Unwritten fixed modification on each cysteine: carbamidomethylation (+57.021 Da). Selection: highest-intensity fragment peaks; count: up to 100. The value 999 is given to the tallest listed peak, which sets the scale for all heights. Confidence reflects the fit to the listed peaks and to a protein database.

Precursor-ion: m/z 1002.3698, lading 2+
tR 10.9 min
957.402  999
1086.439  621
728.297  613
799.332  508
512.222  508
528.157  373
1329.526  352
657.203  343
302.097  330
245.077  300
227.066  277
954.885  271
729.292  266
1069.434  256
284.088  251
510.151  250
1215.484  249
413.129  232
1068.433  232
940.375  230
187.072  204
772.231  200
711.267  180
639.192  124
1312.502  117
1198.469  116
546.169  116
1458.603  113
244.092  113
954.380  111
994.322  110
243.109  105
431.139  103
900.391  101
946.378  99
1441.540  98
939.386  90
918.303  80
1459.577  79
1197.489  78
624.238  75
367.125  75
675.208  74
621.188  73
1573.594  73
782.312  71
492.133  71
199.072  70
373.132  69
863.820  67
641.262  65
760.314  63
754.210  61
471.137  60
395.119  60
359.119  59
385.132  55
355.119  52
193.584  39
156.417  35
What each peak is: 187.072 = internal GE; 227.066 = b2-H2O+; 243.109 = y2-H2O+; 244.092 = y2-NH3+; 245.077 = b2+; 284.088 = b3-H2O+; 302.097 = b3+; 359.119 = internal DEN; 373.132 = internal ENE; 413.129 = b4-H2O+; 431.139 = b4+; 512.222 = y5+; 528.157 = b5-H2O+; 546.169 = b5+; 624.238 = y6-NH3+; 641.262 = y6+; 657.203 = b6-H2O+; 675.208 = b6+; 711.267 = y7-NH3+; 728.297 = y7+; 772.231 = b7-NH3+; 782.312 = y8-NH3+; 799.332 = y8+; 918.303 = b8+; 939.386 = y10-H2O+; 940.375 = y10-NH3+; 957.402 = y10+; 1068.433 = y11-H2O+; 1069.434 = y11-H2O+ iso1; 1086.439 = y11+; 1198.469 = y12-NH3+; 1215.484 = y12+; 1312.502 = y13-NH3+; 1329.526 = y13+; 1441.540 = y14-NH3+; 1573.594 = y15+
Best hit: EDGEDENEEGTASEHGGQN
Reliability: 99%
Could also be: none
Mods: none
Chemical formula: C75H110N24O41
Calculated monoisotopic mass: 2002.7260 Da
Matched intensity: 78%
Bond coverage: 12 of 18
Protein match: Fanconi anemia group I protein (FANCI, Q9NVI1)
Residues: 1300-1318
Stretches of unproven order: E1-D2, G10-T11, H15-N19

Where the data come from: The sample was prepared from Homo sapiens. Ion dissociation was performed by HCD.